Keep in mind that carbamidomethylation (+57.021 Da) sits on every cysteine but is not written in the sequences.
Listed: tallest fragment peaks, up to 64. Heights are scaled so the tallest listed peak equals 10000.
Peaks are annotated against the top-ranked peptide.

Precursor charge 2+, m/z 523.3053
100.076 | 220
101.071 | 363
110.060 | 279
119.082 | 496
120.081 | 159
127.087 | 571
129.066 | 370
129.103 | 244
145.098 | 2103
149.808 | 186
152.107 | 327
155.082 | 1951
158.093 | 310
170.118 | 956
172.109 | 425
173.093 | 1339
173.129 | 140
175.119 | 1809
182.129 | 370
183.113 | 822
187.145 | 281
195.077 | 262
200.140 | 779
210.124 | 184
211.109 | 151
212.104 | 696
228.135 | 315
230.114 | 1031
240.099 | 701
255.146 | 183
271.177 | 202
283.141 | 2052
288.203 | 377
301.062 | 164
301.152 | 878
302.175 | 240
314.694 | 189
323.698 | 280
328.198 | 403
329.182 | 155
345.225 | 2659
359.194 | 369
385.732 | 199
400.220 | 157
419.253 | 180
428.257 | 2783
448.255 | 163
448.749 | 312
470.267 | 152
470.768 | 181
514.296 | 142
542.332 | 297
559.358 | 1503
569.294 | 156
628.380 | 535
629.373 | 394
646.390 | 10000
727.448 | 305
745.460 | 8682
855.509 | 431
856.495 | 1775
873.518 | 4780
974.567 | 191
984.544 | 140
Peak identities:
175.119: y1+ +R
288.203: y2+ +I
345.225: y3+ +G
559.358: y4+ +K[hydroxyisobutyryl]
646.390: y5+ +S
323.698: y5++
745.460: y6+ +V
873.518: y7+ +Q
974.567: y8+ +T
173.093: b2+ +AT
301.152: b3+ +Q
400.220: b4+ +V
158.093: y1-NH3+
271.177: y2-NH3+
328.198: y3-NH3+
542.332: y4-NH3+
628.380: y5-H2O+
314.694: y5-H2O++
727.448: y6-H2O+
855.509: y7-H2O+
856.495: y7-NH3+
428.257: y7-H2O++
155.082: b2-H2O+
283.141: b3-H2O+
145.098: a2+
514.296: prec-H2O++
200.140: int QV-CO
212.104: int TQ-H2O
228.135: int QV
230.114: int TQ
329.182: int TQV
359.194: int SK[hydroxyisobutyryl]G
101.071: immonium Q
Shortlist:
1) ATQVSK[hydroxyisobutyryl]GIR, 90%
Mods: hydroxyisobutyrylation on K6
Molecular formula: C44H80N14O15
Mass error: +3.1 ppm
Explained intensity: 84%
Cleavages seen: 8 of 8

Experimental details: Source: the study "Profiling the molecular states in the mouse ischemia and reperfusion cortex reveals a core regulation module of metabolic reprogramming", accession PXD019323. Sample from Mus musculus. Digest: trypsin. Instrument used: Q Exactive Plus. Fragmentation used: HCD.